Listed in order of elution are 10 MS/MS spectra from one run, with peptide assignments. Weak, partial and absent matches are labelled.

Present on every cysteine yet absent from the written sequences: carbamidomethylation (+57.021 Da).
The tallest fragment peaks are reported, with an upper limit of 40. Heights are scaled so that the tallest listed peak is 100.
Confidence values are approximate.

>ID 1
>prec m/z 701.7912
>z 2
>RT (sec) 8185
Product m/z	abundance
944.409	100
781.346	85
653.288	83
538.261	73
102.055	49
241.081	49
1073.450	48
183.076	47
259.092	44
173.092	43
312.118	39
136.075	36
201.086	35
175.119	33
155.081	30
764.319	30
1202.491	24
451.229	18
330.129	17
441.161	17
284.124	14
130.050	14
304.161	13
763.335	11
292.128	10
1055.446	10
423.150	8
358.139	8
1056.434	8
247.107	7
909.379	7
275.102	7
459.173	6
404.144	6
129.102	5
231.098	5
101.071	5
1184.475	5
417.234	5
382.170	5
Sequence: EAEEYQDSFER, 0.99
Modifications: none; Theoretical neutral mass: 1401.5685 Da; Share of listed intensity explained: 89%; Cleavages seen: 9 of 10; Source protein: Dynein axonemal heavy chain 17 (DNAH17, Q9UFH2); Protein positions: 979-989
Fragment annotation:
| m/z | ion |
|---|---|
| 944.41 | y(7) |
| 781.35 | y(6) |
| 653.29 | y(5) |
| 538.26 | y(4) |
| 102.06 | a(1) |
| 241.08 | int(EE-H2O) |
| 1073.45 | y(8) |
| 183.08 | b(2)-H2O |
| 259.09 | int(EE) |
| 173.09 | a(2) |
| 312.12 | b(3)-H2O |
| 136.08 | immonium Y |
| 201.09 | b(2) |
| 175.12 | y(1) |
| 764.32 | y(6)-NH3 |
| 1202.49 | y(9) |
| 451.23 | y(3) |
| 330.13 | b(3) |
| 441.16 | b(4)-H2O |
| 304.16 | y(2) |
| 763.34 | y(6)-H2O |
| 292.13 | int(YQ) |
| 1055.45 | y(8)-H2O |
| 1056.43 | y(8)-NH3 |
| 459.17 | b(4) |
| 231.10 | int(EE-CO) |
| 101.07 | immonium Q |
| 1184.48 | y(9)-H2O |
| 382.17 | y(6)-H2O^2+ |

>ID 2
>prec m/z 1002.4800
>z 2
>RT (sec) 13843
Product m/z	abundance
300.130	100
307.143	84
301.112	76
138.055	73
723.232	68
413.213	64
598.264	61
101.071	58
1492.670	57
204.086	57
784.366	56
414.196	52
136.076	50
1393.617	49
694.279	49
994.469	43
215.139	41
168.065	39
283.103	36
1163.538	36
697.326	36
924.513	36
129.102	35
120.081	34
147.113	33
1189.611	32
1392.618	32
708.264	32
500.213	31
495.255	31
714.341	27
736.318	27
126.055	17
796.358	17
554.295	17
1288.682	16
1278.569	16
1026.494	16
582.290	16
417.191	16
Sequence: NGQLVVDN(deam)HEISVYQCK, 0.99
Modifications: deamidation on N8; Theoretical neutral mass: 2002.9418 Da; Share of listed intensity explained: 50%; Cleavages seen: 12 of 16; Source protein: Glyceraldehyde-3-phosphate dehydrogenase, testis-specific (GAPDHS, O14556); Protein positions: 135-151
Fragment annotation:
| m/z | ion |
|---|---|
| 300.13 | b(3) |
| 307.14 | y(2) |
| 413.21 | b(4) |
| 598.26 | y(4) |
| 101.07 | immonium Q |
| 1492.67 | y(12) |
| 784.37 | y(6) |
| 136.08 | immonium Y |
| 1393.62 | y(11) |
| 283.10 | b(3)-NH3 |
| 1163.54 | y(9) |
| 697.33 | y(5) |
| 129.10 | y(1)-H2O |
| 147.11 | y(1) |
| 495.26 | b(5)-NH3 |
| 1278.57 | y(10) |
| 1026.49 | y(8) |
| 417.19 | y(3)-H2O |

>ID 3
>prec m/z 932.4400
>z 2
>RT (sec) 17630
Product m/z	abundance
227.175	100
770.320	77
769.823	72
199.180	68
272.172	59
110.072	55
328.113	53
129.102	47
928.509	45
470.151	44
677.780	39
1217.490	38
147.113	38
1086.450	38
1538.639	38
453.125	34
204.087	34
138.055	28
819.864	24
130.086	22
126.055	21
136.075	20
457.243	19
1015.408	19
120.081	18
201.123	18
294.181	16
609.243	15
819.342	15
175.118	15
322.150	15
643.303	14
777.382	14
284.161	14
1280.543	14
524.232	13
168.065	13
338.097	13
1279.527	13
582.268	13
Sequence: LIVPSHMACCLCQFK, 0.99
Modifications: only the fixed ones; Theoretical neutral mass: 1862.8664 Da; Share of listed intensity explained: 59%; Cleavages seen: 9 of 14; Source protein: Leucine-rich repeat-containing protein 37A3 (LRRC37A3, O60309); Protein positions: 1018-1032
Fragment annotation:
| m/z | ion |
|---|---|
| 227.18 | b(2) |
| 770.32 | y(12)^2+ isotope |
| 769.82 | y(12)^2+ |
| 199.18 | a(2) |
| 110.07 | immonium H |
| 129.10 | y(1)-H2O |
| 677.78 | y(10)^2+ |
| 1217.49 | y(9) |
| 147.11 | y(1) |
| 1086.45 | y(8) |
| 1538.64 | y(12) |
| 130.09 | y(1)-NH3 |
| 1015.41 | y(7) |
| 120.08 | immonium F |
| 294.18 | y(2) |
| 609.24 | y(9)^2+ |
| 322.15 | int(PSH) |
| 284.16 | int(VPS) |
| 582.27 | y(4) |

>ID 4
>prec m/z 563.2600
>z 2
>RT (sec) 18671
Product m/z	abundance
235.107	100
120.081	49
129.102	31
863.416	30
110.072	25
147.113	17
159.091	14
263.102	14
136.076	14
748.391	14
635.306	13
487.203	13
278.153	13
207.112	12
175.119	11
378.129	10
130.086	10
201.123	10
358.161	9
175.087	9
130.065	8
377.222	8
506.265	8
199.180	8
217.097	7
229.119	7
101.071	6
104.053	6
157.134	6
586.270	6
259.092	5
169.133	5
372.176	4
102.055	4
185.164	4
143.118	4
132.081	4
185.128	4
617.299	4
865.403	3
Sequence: DFDLEEVMK, 0.99
Modifications: none; Theoretical neutral mass: 1124.5060 Da; Share of listed intensity explained: 72%; Cleavages seen: 7 of 8; Source protein: Dynein axonemal heavy chain 3 (DNAH3, Q8TD57); Protein positions: 3854-3862
Fragment annotation:
| m/z | ion |
|---|---|
| 235.11 | a(2) |
| 120.08 | immonium F |
| 129.10 | y(1)-H2O |
| 863.42 | y(7) |
| 147.11 | y(1) |
| 263.10 | b(2) |
| 748.39 | y(6) |
| 635.31 | y(5) |
| 487.20 | int(DLEE) |
| 278.15 | y(2) |
| 378.13 | b(3) |
| 130.09 | y(1)-NH3 |
| 201.12 | int(DL-CO) |
| 358.16 | int(DLE) |
| 377.22 | y(3) |
| 506.27 | y(4) |
| 229.12 | int(DL) |
| 104.05 | immonium M |
| 259.09 | int(EE) |
| 372.18 | int(LEE) |
| 102.06 | immonium E |
| 617.30 | y(5)-H2O |

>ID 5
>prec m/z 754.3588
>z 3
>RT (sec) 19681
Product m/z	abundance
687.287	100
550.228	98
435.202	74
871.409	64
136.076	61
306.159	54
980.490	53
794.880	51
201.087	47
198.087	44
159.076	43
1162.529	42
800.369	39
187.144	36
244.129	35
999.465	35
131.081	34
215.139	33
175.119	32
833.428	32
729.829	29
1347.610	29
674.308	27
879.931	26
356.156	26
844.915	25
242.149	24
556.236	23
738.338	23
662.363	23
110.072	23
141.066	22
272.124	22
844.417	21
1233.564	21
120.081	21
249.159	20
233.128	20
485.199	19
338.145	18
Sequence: GTGSAEAVLQNAYQAIHN(deam)EMR, 0.99
Modifications: deamidation on N18; Theoretical neutral mass: 2260.0542 Da; Share of listed intensity explained: 80%; Cleavages seen: 16 of 20; Source protein: A-kinase anchor protein 3 (AKAP3, O75969); Protein positions: 722-742
Fragment annotation:
| m/z | ion |
|---|---|
| 687.29 | y(5) |
| 550.23 | y(4) |
| 435.20 | y(3) |
| 871.41 | y(7) |
| 136.08 | immonium Y |
| 306.16 | y(2) |
| 794.88 | y(13)^2+ |
| 201.09 | int(AE) |
| 198.09 | b(3)-H2O |
| 159.08 | b(2) |
| 1162.53 | y(9) |
| 800.37 | y(6) |
| 999.47 | y(8) |
| 131.08 | a(2) |
| 175.12 | y(1) |
| 729.83 | y(12)-NH3^2+ |
| 1347.61 | y(11) |
| 674.31 | y(11)^2+ |
| 879.93 | y(15)^2+ |
| 356.16 | b(5)-H2O |
| 844.92 | y(14)^2+ isotope |
| 242.15 | int(LQ) |
| 556.24 | b(7)-H2O |
| 738.34 | y(12)^2+ |
| 110.07 | immonium H |
| 141.07 | b(2)-H2O |
| 272.12 | int(AEA) |
| 844.42 | y(14)^2+ |
| 1233.56 | y(10) |
| 485.20 | b(6)-H2O |

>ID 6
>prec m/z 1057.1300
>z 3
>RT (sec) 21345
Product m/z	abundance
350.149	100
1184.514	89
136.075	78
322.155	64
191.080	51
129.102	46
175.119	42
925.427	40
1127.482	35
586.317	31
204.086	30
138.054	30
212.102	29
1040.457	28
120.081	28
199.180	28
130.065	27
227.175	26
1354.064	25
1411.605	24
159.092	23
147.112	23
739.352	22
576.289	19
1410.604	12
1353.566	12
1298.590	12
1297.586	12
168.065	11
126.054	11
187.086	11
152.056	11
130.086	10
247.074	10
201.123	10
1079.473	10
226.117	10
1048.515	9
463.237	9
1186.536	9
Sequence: YWLSQEEADKCSPNYLGSDWYNTWR as its M+1 isotope, 0.70 / YWLSQ(deam)EEADKCSPNYLGSDWYNTWR, 0.15 / YWLSQEEADKCSPN(deam)YLGSDWYNTWR, 0.05
Source protein: Sperm microtubule inner protein 6 (SPMIP6, Q8NCR6); Protein positions: 87-111
Fragment annotation (top candidate):
| m/z | ion |
|---|---|
| 350.15 | b(2) |
| 1184.51 | y(9) |
| 136.08 | immonium Y |
| 322.16 | a(2) |
| 175.12 | y(1) |
| 925.43 | y(6) |
| 1127.48 | y(8) |
| 212.10 | int(PN) |
| 1040.46 | y(7) |
| 1354.06 | b(22)^2+ |
| 1411.61 | b(11) isotope |
| 159.09 | immonium W |
| 739.35 | y(5) |
| 576.29 | y(4) |
| 1410.60 | b(11) |
| 1353.57 | y(22)^2+ |
| 1298.59 | y(10) isotope |
| 1297.59 | y(10) |
| 201.12 | int(LS) |
| 463.24 | b(3) |

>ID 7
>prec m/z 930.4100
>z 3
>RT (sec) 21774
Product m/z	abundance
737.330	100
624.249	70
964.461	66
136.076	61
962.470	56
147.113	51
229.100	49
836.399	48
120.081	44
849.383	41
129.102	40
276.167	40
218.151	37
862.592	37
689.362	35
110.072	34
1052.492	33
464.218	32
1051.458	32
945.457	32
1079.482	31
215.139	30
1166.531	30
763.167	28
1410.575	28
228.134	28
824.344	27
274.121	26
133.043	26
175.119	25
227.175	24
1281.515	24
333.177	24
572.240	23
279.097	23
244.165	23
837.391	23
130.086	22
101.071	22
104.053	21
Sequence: YDATMIEINPMVEDSDGAVLCMDAK as its M+1 isotope, 0.90
Modifications: only the fixed ones; Theoretical neutral mass: 2787.2111 Da; Share of listed intensity explained: 62%; Cleavages seen: 14 of 24; Source protein: Succinate--CoA ligase [ADP-forming] subunit beta, mitochondrial (SUCLA2, Q9P2R7); Protein positions: 250-274
Fragment annotation:
| m/z | ion |
|---|---|
| 737.33 | y(6) |
| 624.25 | y(5) |
| 964.46 | y(9) |
| 136.08 | immonium Y |
| 147.11 | y(1) |
| 229.10 | int(PM) |
| 836.40 | y(7) |
| 129.10 | y(1)-H2O |
| 218.15 | y(2) |
| 464.22 | y(4) |
| 1051.46 | b(9) |
| 1079.48 | y(10) |
| 1166.53 | y(11) |
| 1410.58 | y(13) |
| 228.13 | int(IN) |
| 824.34 | b(7) |
| 274.12 | int(LC) |
| 133.04 | immonium C(cam) |
| 333.18 | y(3) |
| 572.24 | int(PMVED) |
| 279.10 | b(2) |
| 130.09 | y(1)-NH3 |
| 104.05 | immonium M |

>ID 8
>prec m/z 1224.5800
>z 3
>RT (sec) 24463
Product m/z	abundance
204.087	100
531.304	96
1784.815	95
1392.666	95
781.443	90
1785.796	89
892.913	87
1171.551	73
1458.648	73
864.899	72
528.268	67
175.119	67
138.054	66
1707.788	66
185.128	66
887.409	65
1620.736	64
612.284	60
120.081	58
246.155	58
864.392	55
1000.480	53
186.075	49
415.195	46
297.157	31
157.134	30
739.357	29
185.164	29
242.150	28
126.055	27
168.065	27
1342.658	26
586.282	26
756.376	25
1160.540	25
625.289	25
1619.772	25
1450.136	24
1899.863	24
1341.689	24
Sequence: IAGTNAEVMPAQWEFQIGPCEGISMGDHLWVAR as its M+1 isotope, 0.90
Modifications: only the fixed ones; Theoretical neutral mass: 3669.7167 Da; Share of listed intensity explained: 55%; Cleavages seen: 13 of 32; Source protein: Glutamine synthetase (GLUL, P15104); Protein positions: 190-222
Fragment annotation:
| m/z | ion |
|---|---|
| 531.30 | y(4) |
| 1784.82 | y(16) |
| 1392.67 | y(24)^2+ |
| 781.44 | y(6) |
| 892.91 | y(16)^2+ |
| 1171.55 | y(10) |
| 864.90 | y(15)^2+ isotope |
| 528.27 | b(6) |
| 175.12 | y(1) |
| 185.13 | b(2) |
| 120.08 | immonium F |
| 246.16 | y(2) |
| 864.39 | y(15)^2+ |
| 297.16 | int(PAQ) |
| 157.13 | a(2) |
| 739.36 | b(8)-NH3 |
| 242.15 | b(3) |
| 586.28 | y(10)^2+ |
| 756.38 | b(8) |
| 1341.69 | y(12) |

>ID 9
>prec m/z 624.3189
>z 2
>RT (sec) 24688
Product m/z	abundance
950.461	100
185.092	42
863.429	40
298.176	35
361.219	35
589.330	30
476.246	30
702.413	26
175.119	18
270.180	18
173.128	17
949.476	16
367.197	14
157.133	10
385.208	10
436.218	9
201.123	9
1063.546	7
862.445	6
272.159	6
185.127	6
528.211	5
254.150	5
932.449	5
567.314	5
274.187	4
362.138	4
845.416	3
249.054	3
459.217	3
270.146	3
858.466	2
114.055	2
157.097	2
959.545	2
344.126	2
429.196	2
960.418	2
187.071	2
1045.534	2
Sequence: (carb)-AALSCLLDSVR, 0.90
Modifications: carbamylation on the N-terminus; Theoretical neutral mass: 1246.6340 Da; Share of listed intensity explained: 35%; Cleavages seen: 8 of 10; Source protein: Outer dense fiber protein 1 (ODF1, Q14990); Protein positions: 2-12
Fragment annotation:
| m/z | ion |
|---|---|
| 361.22 | y(3) |
| 589.33 | y(5) |
| 476.25 | y(4) |
| 702.41 | y(6) |
| 175.12 | y(1) |
| 949.48 | y(8) |
| 862.45 | y(7) |
| 272.16 | int(ALS) |
| 254.15 | int(ALS-H2O) |
| 932.45 | y(8)-NH3 |
| 274.19 | y(2) |
| 845.42 | y(7)-NH3 |
| 459.22 | y(4)-NH3 |
| 1045.53 | y(9)-NH3 |

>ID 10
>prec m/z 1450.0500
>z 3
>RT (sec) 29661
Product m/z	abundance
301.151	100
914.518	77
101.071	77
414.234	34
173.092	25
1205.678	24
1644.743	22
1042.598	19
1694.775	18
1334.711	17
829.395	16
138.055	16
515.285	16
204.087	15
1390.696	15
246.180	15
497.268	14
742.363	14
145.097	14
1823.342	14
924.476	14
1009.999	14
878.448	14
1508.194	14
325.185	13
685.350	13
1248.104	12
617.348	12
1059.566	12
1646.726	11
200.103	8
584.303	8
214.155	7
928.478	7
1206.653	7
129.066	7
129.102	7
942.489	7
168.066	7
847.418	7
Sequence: TAQITSTGSLVFQNFEESMSGIYTCFLEYKPTVEEIVK as its M+1 isotope, 0.65 / TAQITSTGSLVFQN(deam)FEESMSGIYTCFLEYKPTVEEIVK, 0.10 / TAQITSTGSLVFQ(deam)NFEESMSGIYTCFLEYKPTVEEIVK, 0.10
Source protein: Zona pellucida-binding protein 1 (ZPBP, Q9BS86); Protein positions: 116-153
Fragment annotation (top candidate):
| m/z | ion |
|---|---|
| 301.15 | b(3) |
| 914.52 | y(8) |
| 101.07 | immonium Q |
| 414.23 | b(4) |
| 173.09 | b(2) |
| 1205.68 | y(10) |
| 1042.60 | y(9) |
| 1334.71 | b(13) |
| 829.40 | b(9)-H2O |
| 515.29 | b(5) |
| 246.18 | y(2) |
| 497.27 | b(5)-H2O |
| 742.36 | b(8)-H2O |
| 145.10 | a(2) |
| 1010.00 | y(16)^2+ |
| 685.35 | b(7)-H2O |
| 617.35 | y(5) |
| 1059.57 | b(11) |
| 200.10 | int(AQ) |
| 584.30 | b(6)-H2O |
| 928.48 | y(15)^2+ |
| 1206.65 | b(12) |
| 129.10 | y(1)-H2O |
| 942.49 | b(10)-H2O |
| 847.42 | b(9) |

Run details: The origin of the sample is Homo sapiens. Proteins were cut into peptides with trypsin. Fragmentation used: HCD.